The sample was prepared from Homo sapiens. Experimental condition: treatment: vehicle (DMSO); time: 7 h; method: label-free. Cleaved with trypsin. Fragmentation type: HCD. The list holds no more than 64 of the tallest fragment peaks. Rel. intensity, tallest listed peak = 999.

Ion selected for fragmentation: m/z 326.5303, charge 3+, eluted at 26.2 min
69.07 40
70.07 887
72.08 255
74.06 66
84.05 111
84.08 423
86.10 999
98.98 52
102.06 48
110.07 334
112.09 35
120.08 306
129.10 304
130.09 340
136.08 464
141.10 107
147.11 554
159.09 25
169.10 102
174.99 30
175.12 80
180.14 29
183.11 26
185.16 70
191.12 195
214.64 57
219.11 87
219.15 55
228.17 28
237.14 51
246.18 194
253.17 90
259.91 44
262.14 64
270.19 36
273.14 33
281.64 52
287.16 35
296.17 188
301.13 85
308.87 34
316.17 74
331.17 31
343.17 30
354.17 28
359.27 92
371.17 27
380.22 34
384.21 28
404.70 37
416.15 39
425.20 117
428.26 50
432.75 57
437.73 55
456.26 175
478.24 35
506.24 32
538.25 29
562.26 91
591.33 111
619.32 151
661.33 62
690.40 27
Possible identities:
  IREGYLVK, high
Modifications: none
Molecular formula: C45H76N12O12
Calculated mass: 976.5706 Da
Explained intensity: 58%
Backbone bonds with an ion: 6 of 7
Taxon: Homo sapiens
Residues whose order the peaks leave open: E3-G4
Ion assignments: 72.08 = immonium V | 74.06 = y1^2 | 84.05 = immonium E-18 | 84.08 = immonium K-17 | 86.10 = immonium L/I | 102.06 = immonium E | 112.09 = immonium R-17 | 129.10 = y1-18 | 130.09 = y1-17 | 136.08 = immonium Y | 147.11 = y1 | 180.14 = y3^2 | 191.12 = b3-18^2 | 228.17 = y2-18 | 246.18 = y2 | 253.17 = b2-17 | 270.19 = b2 | 343.17 = int(REG) | 359.27 = y3 | 428.26 = a4 | 432.75 = y7^2 | 456.26 = b4 | 506.24 = int(REGY) | 591.33 = a5 | 619.32 = b5